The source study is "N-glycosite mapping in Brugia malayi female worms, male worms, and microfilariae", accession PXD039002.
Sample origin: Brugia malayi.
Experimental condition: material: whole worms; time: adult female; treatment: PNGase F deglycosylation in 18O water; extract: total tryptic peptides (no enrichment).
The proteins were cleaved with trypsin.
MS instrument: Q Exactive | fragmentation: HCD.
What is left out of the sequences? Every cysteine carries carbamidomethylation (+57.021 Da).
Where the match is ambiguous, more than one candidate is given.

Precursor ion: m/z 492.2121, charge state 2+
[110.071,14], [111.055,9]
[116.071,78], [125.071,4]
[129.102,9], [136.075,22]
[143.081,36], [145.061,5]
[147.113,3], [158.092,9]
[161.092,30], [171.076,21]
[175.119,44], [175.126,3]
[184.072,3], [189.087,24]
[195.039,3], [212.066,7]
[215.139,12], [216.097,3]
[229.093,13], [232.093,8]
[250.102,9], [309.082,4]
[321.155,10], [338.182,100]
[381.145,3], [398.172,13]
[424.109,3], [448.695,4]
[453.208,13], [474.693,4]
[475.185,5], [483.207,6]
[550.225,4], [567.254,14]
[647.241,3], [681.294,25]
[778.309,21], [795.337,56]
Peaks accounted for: 175.119 (y(1) +R), 338.182 (y(2) +Y), 453.208 (y(3) +D), 567.254 (y(4) +N), 681.294 (y(5) +N), 795.337 (y(6) +N), 398.172 (y(6)²⁺), 448.695 (y(7)²⁺ +T), 189.087 (b(2) +ST), 158.092 (y(1)-NH3), 321.155 (y(2)-NH3), 550.225 (y(4)-NH3), 778.309 (y(6)-NH3), 171.076 (b(2)-H2O), 161.092 (a(2)), 483.207 (precursor-H2O²⁺), 216.097 (int(TN)), 229.093 (int(NN)), 136.075 (Imm-Y)
Suggested sequence: STNNNDYR [very high, 99%]
Modified residues: none
Calculated monoisotopic mass: 982.4104 Da
Precursor mass error: -0.8 ppm
Explained intensity: 66%
Bonds covered: 7 of 7
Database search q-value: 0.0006
Protein match: Major sperm protein (Bm1_55755, A0A1S0T0C8)
Protein positions: 82-89
Protein's organism: Brugia malayi